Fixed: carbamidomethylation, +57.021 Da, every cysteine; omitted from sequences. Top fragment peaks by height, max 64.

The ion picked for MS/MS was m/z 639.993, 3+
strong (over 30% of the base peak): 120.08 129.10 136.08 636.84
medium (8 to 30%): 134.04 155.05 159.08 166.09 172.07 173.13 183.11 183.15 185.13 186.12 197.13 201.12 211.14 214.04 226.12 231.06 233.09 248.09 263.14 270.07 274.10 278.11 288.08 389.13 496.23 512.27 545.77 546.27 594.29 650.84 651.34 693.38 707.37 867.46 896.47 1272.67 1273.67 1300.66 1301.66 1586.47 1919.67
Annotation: 134.04 y1 +D | 248.09 y2 +N | 278.11 b2 +YN | 496.23 b8++ | 545.77 b9++ +V | 594.29 b10++ +P | 1300.66 b11 +I | 650.84 b11++ | 707.37 b12++ +I | 231.06 y2-NH3 | 288.08 y3-NH3 | 389.13 y4-NH3 | 1272.67 a11 | 136.08 Y immonium | 546.27 b9++ isotope | 651.34 b11++ isotope | 1273.67 a11 isotope | 1301.66 b11 isotope
Candidate: YNKEDNARVPIIVTGND [0.99]
Chemical formula: C82H132N24O29 | Monoisotopic mass: 1916.9592 Da | Matched intensity: 41% | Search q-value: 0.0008 | Observed mass: 1916.957 Da

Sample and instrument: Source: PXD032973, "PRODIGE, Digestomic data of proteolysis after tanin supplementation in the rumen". The biological source of the sample is Medicago x varia. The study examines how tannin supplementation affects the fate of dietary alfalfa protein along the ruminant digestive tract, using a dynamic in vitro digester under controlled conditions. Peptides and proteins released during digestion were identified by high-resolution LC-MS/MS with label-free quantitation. Digestion: none; peptides measured without protease treatment.